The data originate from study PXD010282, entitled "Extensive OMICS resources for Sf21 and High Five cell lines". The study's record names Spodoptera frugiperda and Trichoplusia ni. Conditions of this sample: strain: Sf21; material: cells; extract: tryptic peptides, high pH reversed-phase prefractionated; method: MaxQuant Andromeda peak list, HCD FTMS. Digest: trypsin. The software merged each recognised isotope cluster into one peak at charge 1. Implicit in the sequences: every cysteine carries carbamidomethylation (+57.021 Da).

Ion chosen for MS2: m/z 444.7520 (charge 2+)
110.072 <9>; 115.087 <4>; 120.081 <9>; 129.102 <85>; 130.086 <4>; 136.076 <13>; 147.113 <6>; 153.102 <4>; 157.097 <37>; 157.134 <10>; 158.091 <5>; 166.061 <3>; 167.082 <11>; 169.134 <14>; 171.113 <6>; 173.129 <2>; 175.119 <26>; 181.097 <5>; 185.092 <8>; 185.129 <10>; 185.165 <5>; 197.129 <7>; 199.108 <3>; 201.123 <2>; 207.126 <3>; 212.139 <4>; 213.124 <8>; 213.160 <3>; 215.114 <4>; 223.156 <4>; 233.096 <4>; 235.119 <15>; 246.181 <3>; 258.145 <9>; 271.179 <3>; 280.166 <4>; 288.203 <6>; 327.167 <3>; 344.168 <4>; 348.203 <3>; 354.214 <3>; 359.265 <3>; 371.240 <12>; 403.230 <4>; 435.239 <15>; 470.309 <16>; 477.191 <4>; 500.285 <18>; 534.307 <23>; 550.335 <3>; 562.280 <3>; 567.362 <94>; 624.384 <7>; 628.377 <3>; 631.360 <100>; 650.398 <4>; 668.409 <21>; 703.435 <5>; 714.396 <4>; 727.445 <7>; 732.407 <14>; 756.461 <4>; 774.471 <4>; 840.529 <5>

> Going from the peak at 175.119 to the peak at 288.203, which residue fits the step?
With a residue mass of 113.084, leucine or isoleucine (L/I) matches the gap of 113.084.

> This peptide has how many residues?
It contains 8 residues.

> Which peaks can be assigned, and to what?
129.102 -> a2, 157.097 -> b2, 158.091 -> y1-NH3, 169.134 -> int(PV-CO), 171.113 -> int(TP-CO), 173.129 -> int(VT-CO), 175.119 -> y1, 181.097 -> int(TP-H2O), 197.129 -> int(PV), 199.108 -> int(TP), 201.123 -> int(VT), 258.145 -> b3, 271.179 -> y2-NH3, 288.203 -> y2, 371.240 -> y3-CH4SO, 435.239 -> y3, 470.309 -> y4-CH4SO, 534.307 -> y4, 567.362 -> y5-CH4SO, 631.360 -> y5, 668.409 -> y6-CH4SO, 732.407 -> y6

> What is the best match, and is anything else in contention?
1. GVTPVM(+15.99)LR [almost certain]

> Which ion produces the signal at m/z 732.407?
Peak at m/z 732.407, assigned y6: the last 6 residues (TPVMLR), charge 1+.

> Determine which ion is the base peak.
The signal at m/z 631.360 corresponds to y5, namely the last 5 residues (PVMLR), charge 1+.

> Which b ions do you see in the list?
b2 and b3.